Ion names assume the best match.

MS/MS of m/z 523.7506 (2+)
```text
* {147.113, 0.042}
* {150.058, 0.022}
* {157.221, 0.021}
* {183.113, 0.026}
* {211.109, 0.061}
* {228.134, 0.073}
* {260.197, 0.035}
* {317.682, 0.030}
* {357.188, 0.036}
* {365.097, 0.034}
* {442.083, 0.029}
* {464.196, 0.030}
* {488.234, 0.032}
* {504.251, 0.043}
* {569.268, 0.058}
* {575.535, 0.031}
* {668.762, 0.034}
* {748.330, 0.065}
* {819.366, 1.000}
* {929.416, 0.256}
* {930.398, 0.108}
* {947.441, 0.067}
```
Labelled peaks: 150.058 = y1 +M | 748.330 = y6 | 819.366 = y7 +A | 228.134 = b2 +VQ | 929.416 = y8-H2O | 930.398 = y8-NH3 | 211.109 = b2-NH3 | 357.188 = int. AER
Match: VQAERPDTM (confidence 99%)
Molecular formula: C42H71N13O16S
Error: +0.4 ppm
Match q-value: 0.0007
From protein: Acetyl-CoA carboxylase 1 (ACACA, Q13085)
Residues: 621-629
Precursor neutral mass: 1045.487 Da
Specificity: one end was not made by the enzyme

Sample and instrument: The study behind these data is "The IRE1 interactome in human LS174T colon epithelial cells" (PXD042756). This one is from Homo sapiens. Doxycycline-induced IRE1-FLAG pulldown with anti-FLAG on streptavidin beads, on-bead trypsin digestion, Q Exactive Orbitrap LC-MS, label-free quantification. Sample details: strain: LS174T; material: colon epithelial cell line. Digestion: trypsin. The measurements were made on Q Exactive. Fragments with a clear isotope pattern were recalculated as singly charged ions.